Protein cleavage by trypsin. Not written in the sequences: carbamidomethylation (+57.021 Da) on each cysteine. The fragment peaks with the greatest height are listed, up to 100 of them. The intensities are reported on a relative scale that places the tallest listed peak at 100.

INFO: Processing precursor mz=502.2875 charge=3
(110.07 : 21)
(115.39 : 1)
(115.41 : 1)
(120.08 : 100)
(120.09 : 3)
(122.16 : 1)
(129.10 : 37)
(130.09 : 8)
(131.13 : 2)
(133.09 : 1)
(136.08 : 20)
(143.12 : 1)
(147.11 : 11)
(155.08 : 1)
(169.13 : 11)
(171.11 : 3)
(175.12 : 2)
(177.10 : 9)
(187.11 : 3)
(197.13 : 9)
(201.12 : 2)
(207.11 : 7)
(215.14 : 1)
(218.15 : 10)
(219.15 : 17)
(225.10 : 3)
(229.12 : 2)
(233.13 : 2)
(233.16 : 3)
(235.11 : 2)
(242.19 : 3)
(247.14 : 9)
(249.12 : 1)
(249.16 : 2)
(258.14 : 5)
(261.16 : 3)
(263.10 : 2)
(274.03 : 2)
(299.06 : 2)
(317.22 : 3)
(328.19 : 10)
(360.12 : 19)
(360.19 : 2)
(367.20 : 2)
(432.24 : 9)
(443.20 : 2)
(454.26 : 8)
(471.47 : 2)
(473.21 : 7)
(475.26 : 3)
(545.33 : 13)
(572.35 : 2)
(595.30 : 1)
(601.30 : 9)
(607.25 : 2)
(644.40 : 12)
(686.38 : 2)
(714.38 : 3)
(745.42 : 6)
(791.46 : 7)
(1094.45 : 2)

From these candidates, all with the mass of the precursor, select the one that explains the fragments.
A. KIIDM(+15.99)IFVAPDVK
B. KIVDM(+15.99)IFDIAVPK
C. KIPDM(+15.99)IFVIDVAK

C fits best. Matched b and y ions stand at 2 for A, 3 for B and 11 for C.

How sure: 99%
Peak identities:
imm F 120.08
y1-H2O 129.10
y1-NH3 130.09
VA-CO internal 143.12
y1 147.11
VA internal 171.11
y2-NH3 201.12
y2 218.15
FV-CO internal 219.15
ID internal 229.12
IF-CO internal 233.16
b2 242.19
FV internal 247.14
IF internal 261.16
y3 317.22
VID internal 328.19
PDM(+15.99) internal 360.12
y4 432.24
b4 454.26
IPDM(+15.99) internal 473.21
FVID internal 475.26
y5 545.33
b5 601.30
y6 644.40
b6 714.38
y7 791.46